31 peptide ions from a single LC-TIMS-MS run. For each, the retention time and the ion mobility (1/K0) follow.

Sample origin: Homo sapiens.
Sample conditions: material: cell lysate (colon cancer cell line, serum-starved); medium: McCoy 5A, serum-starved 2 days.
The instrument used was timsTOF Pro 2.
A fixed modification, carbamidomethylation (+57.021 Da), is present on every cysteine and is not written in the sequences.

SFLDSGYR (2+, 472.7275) RT 22.1 min; 1/K0 = 0.830
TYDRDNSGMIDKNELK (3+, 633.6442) RT 14.5 min; 1/K0 = 0.914
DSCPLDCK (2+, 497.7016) RT 10.5 min; 1/K0 = 0.836
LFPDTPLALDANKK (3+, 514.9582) RT 31.3 min; 1/K0 = 0.837
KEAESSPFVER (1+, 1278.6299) RT 11.1 min; 1/K0 = 1.538
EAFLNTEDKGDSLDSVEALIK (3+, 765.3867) RT 41.5 min; 1/K0 = 1.033
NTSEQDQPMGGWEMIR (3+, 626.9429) RT 33.2 min; 1/K0 = 0.889
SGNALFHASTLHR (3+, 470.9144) RT 14.5 min; 1/K0 = 0.774
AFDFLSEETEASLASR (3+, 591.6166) RT 40.8 min; 1/K0 = 0.869
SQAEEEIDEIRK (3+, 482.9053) RT 16.6 min; 1/K0 = 0.765
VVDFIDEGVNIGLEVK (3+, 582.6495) RT 47.4 min; 1/K0 = 0.867
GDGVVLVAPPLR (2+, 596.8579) RT 33.5 min; 1/K0 = 0.910
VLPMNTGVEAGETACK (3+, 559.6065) RT 22.9 min; 1/K0 = 0.859
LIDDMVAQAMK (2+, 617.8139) RT 33.7 min; 1/K0 = 0.937
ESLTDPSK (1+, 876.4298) RT 13.2 min; 1/K0 = 1.121
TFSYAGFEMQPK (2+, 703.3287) RT 31.7 min; 1/K0 = 1.017
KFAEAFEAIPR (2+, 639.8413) RT 26.0 min; 1/K0 = 0.977
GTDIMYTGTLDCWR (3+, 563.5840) RT 36.8 min; 1/K0 = 0.871
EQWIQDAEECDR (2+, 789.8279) RT 23.6 min; 1/K0 = 1.021
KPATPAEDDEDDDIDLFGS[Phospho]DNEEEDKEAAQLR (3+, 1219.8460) RT 34.2 min; 1/K0 = 1.052
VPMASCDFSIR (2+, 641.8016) RT 27.6 min; 1/K0 = 0.954
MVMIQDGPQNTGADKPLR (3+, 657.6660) RT 22.5 min; 1/K0 = 0.942
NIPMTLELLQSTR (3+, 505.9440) RT 41.7 min; 1/K0 = 0.836
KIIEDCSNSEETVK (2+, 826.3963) RT 11.6 min; 1/K0 = 1.079
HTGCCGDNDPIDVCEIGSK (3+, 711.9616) RT 22.4 min; 1/K0 = 0.870
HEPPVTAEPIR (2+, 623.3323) RT 13.7 min; 1/K0 = 0.937
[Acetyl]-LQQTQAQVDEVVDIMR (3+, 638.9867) RT 36.1 min; 1/K0 = 0.909
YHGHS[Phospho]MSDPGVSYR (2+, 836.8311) RT 13.2 min; 1/K0 = 1.048
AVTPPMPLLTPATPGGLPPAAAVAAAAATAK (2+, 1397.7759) RT 50.2 min; 1/K0 = 1.447
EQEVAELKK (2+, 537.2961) RT 7.8 min; 1/K0 = 0.875
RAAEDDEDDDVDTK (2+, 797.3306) RT 5.0 min; 1/K0 = 1.030